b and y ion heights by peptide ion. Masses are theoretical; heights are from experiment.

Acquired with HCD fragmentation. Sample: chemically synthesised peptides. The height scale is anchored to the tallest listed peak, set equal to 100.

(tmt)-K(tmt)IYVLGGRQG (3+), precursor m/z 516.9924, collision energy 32
204.098 Th / 8 (y(2))
294.218 Th / 54 (b(1)++)
350.760 Th / 57 (b(2)++)
417.220 Th / 3 (y(4))
432.291 Th / 100 (b(3)++)
474.242 Th / 39 (y(5))
481.826 Th / 81 (b(4)++)
538.368 Th / 56 (b(5)++)
566.878 Th / 28 (b(6)++)
587.326 Th / 48 (y(6))
587.428 Th / 6 (b(1))
595.389 Th / 31 (b(7)++)
673.440 Th / 7 (b(8)++)
686.394 Th / 31 (y(7))
700.512 Th / 2 (b(2))
849.458 Th / 25 (y(8))
863.576 Th / 2 (b(3))
962.542 Th / 13 (y(9))

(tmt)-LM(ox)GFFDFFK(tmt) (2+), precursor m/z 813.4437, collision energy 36
343.254 Th / 66 (b(1))
376.276 Th / 51 (y(1))
490.290 Th / 9 (b(2))
523.344 Th / 32 (y(2))
547.311 Th / 6 (b(3))
670.413 Th / 100 (y(3))
694.380 Th / 7 (b(4))
785.440 Th / 27 (y(4))
841.448 Th / 4 (b(5))
932.508 Th / 28 (y(5))
956.475 Th / 21 (b(6))
1079.576 Th / 11 (y(6))
1103.543 Th / 5 (b(7))
1136.598 Th / 32 (y(7))
1250.612 Th / 6 (b(8))
1283.633 Th / 3 (y(8))

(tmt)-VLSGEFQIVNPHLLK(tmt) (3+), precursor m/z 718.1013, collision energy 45
329.239 Th / 34 (b(1))
370.255 Th / 7 (y(4)++)
376.276 Th / 44 (y(1))
418.781 Th / 1 (y(5)++)
442.323 Th / 24 (b(2))
489.360 Th / 54 (y(2))
529.355 Th / 18 (b(3))
586.376 Th / 21 (b(4))
602.444 Th / 41 (y(3))
715.419 Th / 100 (b(5))
739.503 Th / 10 (y(4))
836.556 Th / 9 (y(5))
862.487 Th / 26 (b(6))
990.546 Th / 28 (b(7))
1103.630 Th / 3 (b(8))

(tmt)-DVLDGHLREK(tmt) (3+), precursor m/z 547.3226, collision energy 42
331.213 Th / 5 (y(3)++)
345.197 Th / 36 (b(1))
376.276 Th / 30 (y(1))
387.755 Th / 6 (y(4)++)
433.732 Th / 13 (b(6)++)
444.266 Th / 22 (b(2))
456.285 Th / 4 (y(5)++)
484.796 Th / 100 (y(6)++)
490.274 Th / 5 (b(7)++)
505.318 Th / 22 (y(2))
542.309 Th / 6 (y(7)++)
557.350 Th / 14 (b(3))
568.325 Th / 4 (b(8)++)
598.851 Th / 6 (y(8)++)
632.846 Th / 3 (b(9)++)
648.385 Th / 16 (y(9)++)
672.377 Th / 57 (b(4))
729.398 Th / 34 (b(5))
866.457 Th / 6 (b(6))

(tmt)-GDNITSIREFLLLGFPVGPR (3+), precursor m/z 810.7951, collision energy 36
175.119 Th / 14 (y(1))
329.193 Th / 14 (y(3))
402.219 Th / 57 (b(2))
516.262 Th / 29 (b(3))
525.314 Th / 29 (y(5))
543.809 Th / 43 (b(8)++)
608.330 Th / 14 (b(9)++)
629.346 Th / 29 (b(4))
672.383 Th / 14 (y(6))
729.404 Th / 86 (y(7))
730.393 Th / 57 (b(5))
738.406 Th / 29 (b(11)++)
794.948 Th / 43 (b(12)++)
817.425 Th / 29 (b(6))
842.488 Th / 71 (y(8))
851.490 Th / 29 (b(13)++)
880.001 Th / 100 (b(14)++)
901.520 Th / 14 (y(16)++)
930.509 Th / 29 (b(7))
953.535 Th / 86 (b(15)++)
955.572 Th / 57 (y(9))
1002.062 Th / 14 (b(16)++)
1015.083 Th / 71 (y(18)++)
1051.596 Th / 29 (b(17)++)
1068.656 Th / 29 (y(10))
1080.107 Th / 14 (b(18)++)
1128.633 Th / 29 (b(19)++)
1215.725 Th / 29 (y(11))
1344.767 Th / 29 (y(12))

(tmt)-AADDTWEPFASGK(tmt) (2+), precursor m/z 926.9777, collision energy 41
301.207 Th / 46 (b(1))
372.244 Th / 22 (b(2))
376.276 Th / 20 (y(1))
433.297 Th / 29 (y(2))
487.271 Th / 56 (b(3))
520.329 Th / 35 (y(3))
591.366 Th / 24 (y(4))
602.298 Th / 100 (b(4))
703.346 Th / 39 (b(5))
738.435 Th / 9 (y(5))
835.488 Th / 50 (y(6))
889.425 Th / 16 (b(6))
964.530 Th / 5 (y(7))
1018.468 Th / 19 (b(7))
1115.521 Th / 2 (b(8))
1150.609 Th / 2 (y(8))
1251.657 Th / 1 (y(9))
1262.589 Th / 2 (b(9))

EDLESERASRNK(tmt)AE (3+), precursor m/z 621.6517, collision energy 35
245.077 Th / 100 (b(2))
358.161 Th / 22 (b(3))
467.269 Th / 33 (y(6)++)
502.788 Th / 56 (y(7)++)
580.839 Th / 44 (y(8)++)
644.300 Th / 33 (b(11)++)
688.876 Th / 33 (y(10)++)
690.398 Th / 44 (y(4))
753.397 Th / 22 (y(11)++)

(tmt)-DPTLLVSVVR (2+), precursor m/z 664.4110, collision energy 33
175.119 Th / 32 (y(1))
274.187 Th / 3 (y(2))
345.197 Th / 100 (b(1))
460.288 Th / 3 (y(4))
543.298 Th / 3 (b(3))
559.356 Th / 5 (y(5))
656.382 Th / 17 (b(4))
672.440 Th / 4 (y(6))
769.466 Th / 17 (b(5))
785.524 Th / 3 (y(7))
868.534 Th / 10 (b(6))
886.572 Th / 3 (y(8))
955.566 Th / 13 (b(7))
983.625 Th / 92 (y(9))
1054.635 Th / 7 (b(8))
1153.703 Th / 7 (b(9))